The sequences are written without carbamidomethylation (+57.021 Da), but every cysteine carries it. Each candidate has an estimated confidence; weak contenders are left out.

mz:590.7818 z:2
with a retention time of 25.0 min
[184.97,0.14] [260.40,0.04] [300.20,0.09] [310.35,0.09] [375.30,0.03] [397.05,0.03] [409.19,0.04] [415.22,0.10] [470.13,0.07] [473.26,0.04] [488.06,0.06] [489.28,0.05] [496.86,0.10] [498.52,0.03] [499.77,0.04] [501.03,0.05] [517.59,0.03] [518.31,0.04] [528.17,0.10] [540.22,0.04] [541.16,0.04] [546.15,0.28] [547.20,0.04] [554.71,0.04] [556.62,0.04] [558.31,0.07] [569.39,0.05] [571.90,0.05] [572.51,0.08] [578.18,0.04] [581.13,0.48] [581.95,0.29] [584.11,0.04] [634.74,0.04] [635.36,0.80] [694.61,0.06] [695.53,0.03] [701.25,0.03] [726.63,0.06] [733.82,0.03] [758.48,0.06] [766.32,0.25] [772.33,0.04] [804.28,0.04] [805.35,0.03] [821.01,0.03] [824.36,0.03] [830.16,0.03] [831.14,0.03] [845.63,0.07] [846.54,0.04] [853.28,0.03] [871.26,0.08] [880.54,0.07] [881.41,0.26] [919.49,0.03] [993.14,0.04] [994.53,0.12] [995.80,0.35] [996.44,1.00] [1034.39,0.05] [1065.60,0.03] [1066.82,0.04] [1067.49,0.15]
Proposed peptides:
1. LADDMPEVYK, probability 0.99
Theoretical neutral mass: 1179.5482 Da
Bond coverage: 8 of 9
Organism: Anaerotignum neopropionicum
Residues the ladder does not order: P6-E7
Explained peaks: 184.97 = b2, 300.20 = b3, 310.35 = y2, 409.19 = y3, 415.22 = b4, 528.17 = b5-H2O, 546.15 = b5, 547.20 = b5 13C, 635.36 = y5, 766.32 = y6, 772.33 = b7, 853.28 = b8-H2O, 871.26 = b8, 881.41 = y7, 996.44 = y8, 1034.39 = b9, 1067.49 = y9

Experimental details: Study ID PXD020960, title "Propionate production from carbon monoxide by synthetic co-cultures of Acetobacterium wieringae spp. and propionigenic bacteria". Species listed for the study: Acetobacterium wieringae and Anaerotignum neopropionicum DSM 3847. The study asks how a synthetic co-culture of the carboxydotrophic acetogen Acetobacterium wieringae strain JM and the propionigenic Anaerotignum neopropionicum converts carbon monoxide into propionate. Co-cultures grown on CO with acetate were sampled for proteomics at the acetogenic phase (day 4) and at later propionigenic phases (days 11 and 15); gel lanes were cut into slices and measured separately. Recorded for this sample: strain: Acetobacterium wieringae strain JM + Anaerotignum neopropionicum DSM 3847; material: cell pellet; treatment: carbon monoxide with 20 mM acetate; medium: basal medium with 1 mM formate, 0.1 g/L yeast extract, 20 mM acetate, CO/N2/CO2 (50:30:20) headspace; time: day 15; extract: SDS lysate, in-gel trypsin digest; fraction: gel slice 1. Peptides were produced with trypsin as the protease. Fragmentation was carried out by CID, with LTQ Orbitrap as the instrument. Expect fragment mass errors of up to 0.5 m/z.